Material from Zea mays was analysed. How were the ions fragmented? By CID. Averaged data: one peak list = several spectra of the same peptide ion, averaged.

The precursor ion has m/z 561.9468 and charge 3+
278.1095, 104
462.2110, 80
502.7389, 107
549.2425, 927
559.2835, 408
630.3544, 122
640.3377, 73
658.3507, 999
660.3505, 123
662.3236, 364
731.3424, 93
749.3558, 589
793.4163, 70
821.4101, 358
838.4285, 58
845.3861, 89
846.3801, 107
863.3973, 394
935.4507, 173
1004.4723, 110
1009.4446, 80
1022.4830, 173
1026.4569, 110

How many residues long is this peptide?
Its length is 15 residues.

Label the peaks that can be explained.
462.21 [y4]; 549.24 [y5 +S]; 662.32 [y6 +L]; 749.36 [y7 +S]; 863.40 [y8 +N]; 1026.46 [y9 +Y]; 559.28 [b5]; 658.35 [b6 +V]; 821.41 [b7 +Y]; 935.45 [b8 +N]; 1022.48 [b9 +S]; 731.34 [y7-H2O]; 845.39 [y8-H2O]; 640.34 [b6-H2O]; 1004.47 [b9-H2O]; 502.74 [b9-H2O++]; 630.35 [a6]; 793.42 [a7]; 278.11 [YN internal]

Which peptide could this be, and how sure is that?
KGMLEVYNSLSEEGK, confident, 99%

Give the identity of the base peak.
m/z: 658.3507 | Ion: b6 | Description: the first 6 residues (KGMLEV), charge 1+

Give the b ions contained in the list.
b5, b6, b7, b8 and b9.

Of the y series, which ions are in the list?
y4, y5, y6, y7, y8 and y9.

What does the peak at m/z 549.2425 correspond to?
m/z 549.2425, ion y5, the last 5 residues (SEEGK), charge 1+.